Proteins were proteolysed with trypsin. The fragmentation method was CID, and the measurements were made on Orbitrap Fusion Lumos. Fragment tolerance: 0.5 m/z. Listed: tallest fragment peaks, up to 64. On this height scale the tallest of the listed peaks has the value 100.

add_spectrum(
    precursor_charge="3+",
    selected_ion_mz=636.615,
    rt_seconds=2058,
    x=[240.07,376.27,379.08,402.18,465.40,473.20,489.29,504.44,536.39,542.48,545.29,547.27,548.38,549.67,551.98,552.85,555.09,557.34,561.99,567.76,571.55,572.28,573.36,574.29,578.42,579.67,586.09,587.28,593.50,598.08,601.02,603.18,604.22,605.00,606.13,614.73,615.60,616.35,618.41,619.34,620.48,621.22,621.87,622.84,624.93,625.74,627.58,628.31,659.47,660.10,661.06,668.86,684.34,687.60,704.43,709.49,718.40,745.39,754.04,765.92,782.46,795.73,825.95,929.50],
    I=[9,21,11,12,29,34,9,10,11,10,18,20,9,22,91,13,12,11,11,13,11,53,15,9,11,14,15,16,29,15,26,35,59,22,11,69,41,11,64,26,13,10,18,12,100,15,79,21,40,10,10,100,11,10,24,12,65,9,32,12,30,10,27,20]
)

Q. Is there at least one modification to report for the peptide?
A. Yes. Modification(s): acetylation on the N-terminus, carbamidomethylation on C8 and carbamidomethylation on C9.

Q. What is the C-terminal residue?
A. R, arginine.

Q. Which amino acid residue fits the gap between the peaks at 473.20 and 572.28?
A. The spacing comes out at 99.08. That corresponds to valine (V), residue mass 99.07.

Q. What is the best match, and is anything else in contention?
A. [+42.0106]-SQSGAVSC[+57.0215]C[+57.0215]PGATNGSLGR (prob. 99%)

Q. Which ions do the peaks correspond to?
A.
- b2-H2O, 240.07
- b4, 402.18
- y10 2+, 465.40
- b5, 473.20
- y5, 489.29
- y11 2+, 545.29
- b6, 572.28
- b6 iso1, 573.36
- y6 or b12 2+, 603.18
- b7, 659.47
- y13 2+, 668.86
- y7, 704.43
- y14 2+, 718.40
- y15 2+, 754.04
- y16 2+ or b16 2+, 782.46
- y17 2+, 825.95
- y10, 929.50